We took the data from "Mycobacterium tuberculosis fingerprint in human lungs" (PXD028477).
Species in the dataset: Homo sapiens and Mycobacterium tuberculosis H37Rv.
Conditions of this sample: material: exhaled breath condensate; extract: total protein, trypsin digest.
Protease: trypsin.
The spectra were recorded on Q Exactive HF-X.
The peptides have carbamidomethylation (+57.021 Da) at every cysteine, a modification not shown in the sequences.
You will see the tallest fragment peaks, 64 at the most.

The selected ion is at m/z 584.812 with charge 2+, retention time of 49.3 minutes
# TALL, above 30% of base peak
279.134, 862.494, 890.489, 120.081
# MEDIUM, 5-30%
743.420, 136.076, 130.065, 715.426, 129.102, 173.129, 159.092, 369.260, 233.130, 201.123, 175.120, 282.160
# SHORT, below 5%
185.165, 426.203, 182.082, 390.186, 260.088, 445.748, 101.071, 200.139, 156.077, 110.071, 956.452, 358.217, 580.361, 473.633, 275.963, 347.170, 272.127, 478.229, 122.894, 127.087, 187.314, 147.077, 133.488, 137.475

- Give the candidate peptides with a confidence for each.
  VLRPGGYFPY (prob. 0.99)

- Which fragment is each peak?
  182.08 -> y1, 279.13 -> y2, 426.20 -> y3, 369.26 -> b3, 580.36 -> b6, 743.42 -> b7, 890.49 -> b8, 445.75 -> b8^2+, 185.17 -> a2, 715.43 -> a7, 862.49 -> a8, 120.08 -> immonium F, 136.08 -> immonium Y

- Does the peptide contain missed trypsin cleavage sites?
  Count: 0.

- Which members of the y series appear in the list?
  y1, y2 and y3.

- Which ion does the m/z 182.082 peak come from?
  mz=182.082; ion=y1; description=the last residue (Y), charge 1+